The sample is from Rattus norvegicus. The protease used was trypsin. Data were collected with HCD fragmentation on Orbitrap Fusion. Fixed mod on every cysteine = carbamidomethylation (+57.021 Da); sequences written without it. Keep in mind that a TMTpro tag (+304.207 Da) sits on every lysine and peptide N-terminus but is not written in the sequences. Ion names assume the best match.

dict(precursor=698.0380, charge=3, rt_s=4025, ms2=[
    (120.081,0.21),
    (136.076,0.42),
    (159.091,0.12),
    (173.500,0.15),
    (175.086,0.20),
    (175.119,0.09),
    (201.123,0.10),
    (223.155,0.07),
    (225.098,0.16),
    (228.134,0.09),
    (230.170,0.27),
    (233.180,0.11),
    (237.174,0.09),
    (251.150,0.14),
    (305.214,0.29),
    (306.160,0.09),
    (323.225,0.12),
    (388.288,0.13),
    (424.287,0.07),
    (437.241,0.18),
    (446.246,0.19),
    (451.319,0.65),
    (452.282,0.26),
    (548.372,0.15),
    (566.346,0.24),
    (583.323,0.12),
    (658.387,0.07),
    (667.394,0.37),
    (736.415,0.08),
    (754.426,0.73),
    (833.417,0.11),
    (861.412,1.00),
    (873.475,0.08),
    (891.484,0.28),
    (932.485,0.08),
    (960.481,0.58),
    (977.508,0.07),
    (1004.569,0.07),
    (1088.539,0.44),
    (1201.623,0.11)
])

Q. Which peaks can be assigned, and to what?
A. y1 (451.319), y2 (566.346), y3 (667.394), y4 (754.426), y5 (891.484), y5²⁺ (446.246), y6 (1004.569), b1 (452.282), b2 (583.323), b4 (861.412), b5 (960.481), b6 (1088.539), b7 (1201.623), y4-H2O (736.415), y5-H2O (873.475), y5-H2O²⁺ (437.241), a1 (424.287), a4 (833.417), a5 (932.485), internal-LH-CO (223.155), internal-HS (225.098), internal-VQ (228.134), internal-LH (251.150), imm. F (120.081), imm. Y (136.076), tag ion (305.214)

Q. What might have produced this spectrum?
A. FMDYVQLHSTDK
Confidence: high, 99%

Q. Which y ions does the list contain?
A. y1, y2, y3, y4, y5 and y6.